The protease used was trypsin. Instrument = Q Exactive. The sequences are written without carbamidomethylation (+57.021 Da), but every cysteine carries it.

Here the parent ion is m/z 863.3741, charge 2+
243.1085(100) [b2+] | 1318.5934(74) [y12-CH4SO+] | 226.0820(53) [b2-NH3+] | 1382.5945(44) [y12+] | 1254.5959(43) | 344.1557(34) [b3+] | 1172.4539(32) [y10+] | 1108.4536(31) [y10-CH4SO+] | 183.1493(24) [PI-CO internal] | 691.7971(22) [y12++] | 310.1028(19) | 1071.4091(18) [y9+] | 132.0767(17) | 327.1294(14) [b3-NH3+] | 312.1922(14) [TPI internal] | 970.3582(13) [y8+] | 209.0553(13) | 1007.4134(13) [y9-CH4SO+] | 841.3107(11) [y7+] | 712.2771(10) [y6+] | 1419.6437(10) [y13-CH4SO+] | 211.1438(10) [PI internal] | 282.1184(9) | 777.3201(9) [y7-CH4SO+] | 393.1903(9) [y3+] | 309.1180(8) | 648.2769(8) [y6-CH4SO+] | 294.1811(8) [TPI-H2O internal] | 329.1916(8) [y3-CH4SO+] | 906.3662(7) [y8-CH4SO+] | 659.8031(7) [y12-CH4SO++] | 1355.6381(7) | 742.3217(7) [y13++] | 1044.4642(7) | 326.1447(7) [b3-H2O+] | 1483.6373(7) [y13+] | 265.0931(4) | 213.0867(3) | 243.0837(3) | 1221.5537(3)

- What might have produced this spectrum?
  #1 NQTPITTEEGM[Oxidation]DM[Oxidation]AR, probability 0.99

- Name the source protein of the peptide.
  Uncharacterized protein (PANT1444_LOCUS16949, A0A7S0F3U2), residues 136 to 150.